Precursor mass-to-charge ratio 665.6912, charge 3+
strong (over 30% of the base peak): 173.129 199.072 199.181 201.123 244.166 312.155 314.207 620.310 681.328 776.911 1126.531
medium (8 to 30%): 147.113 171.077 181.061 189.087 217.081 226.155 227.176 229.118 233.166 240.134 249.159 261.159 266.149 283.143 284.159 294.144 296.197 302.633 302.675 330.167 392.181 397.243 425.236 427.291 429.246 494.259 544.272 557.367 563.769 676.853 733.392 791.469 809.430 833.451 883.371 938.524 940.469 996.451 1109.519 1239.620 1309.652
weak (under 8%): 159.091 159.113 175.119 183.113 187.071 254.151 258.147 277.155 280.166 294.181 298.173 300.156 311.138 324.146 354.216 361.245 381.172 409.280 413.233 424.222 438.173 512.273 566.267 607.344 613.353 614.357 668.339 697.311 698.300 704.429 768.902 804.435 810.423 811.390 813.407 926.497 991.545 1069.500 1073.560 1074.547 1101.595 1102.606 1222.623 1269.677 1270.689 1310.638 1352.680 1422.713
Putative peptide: ESIISIILGEMKHDGQPK (0.99)
Mods: none; Formula: C87H147N23O28S; Calculated monoisotopic mass: 1994.0507 Da; Error: +0.6 ppm; Bonds covered: 15 of 17; From protein: Tegumental antigen (EmuJ_001001400, A0A068YJ49); Measured neutral mass: 1994.052 Da; Residues whose order the peaks leave open: E1-S2, G15-Q16
Peak identities:
147.113: y1
173.129: int. SI-CO
183.113: int. SI-H2O
187.071: int. GE
189.087: a2
199.072: b2-H2O
199.181: int. II-CO
201.123: int. SI
217.081: b2
226.155: y2-H2O
227.176: int. II
244.166: y2
296.197: int. SII-H2O
300.156: int. LGE
312.155: b3-H2O
314.207: int. SII
330.167: b3
354.216: y3-H2O
425.236: b4-H2O
427.291: int. IISI
429.246: y4
438.173: int. HDGQ
512.273: b5-H2O
544.272: y5
563.769: y10 2+
620.310: y11 2+
668.339: y12-NH3 2+
676.853: y12 2+
681.328: y6
733.392: y13 2+
776.911: y14 2+
809.430: y7
833.451: y15 2+
940.469: y8
1069.500: y9
1109.519: y10-NH3
1126.531: y10
1239.620: y11
1352.680: y12

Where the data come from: This sample is of Echinococcus multilocularis origin. The sample: material: metacestode vesicle tissue; method: nanoLC C18, Q Exactive, data-dependent label-free. For digestion, trypsin was used. Precursor fragmentation: HCD.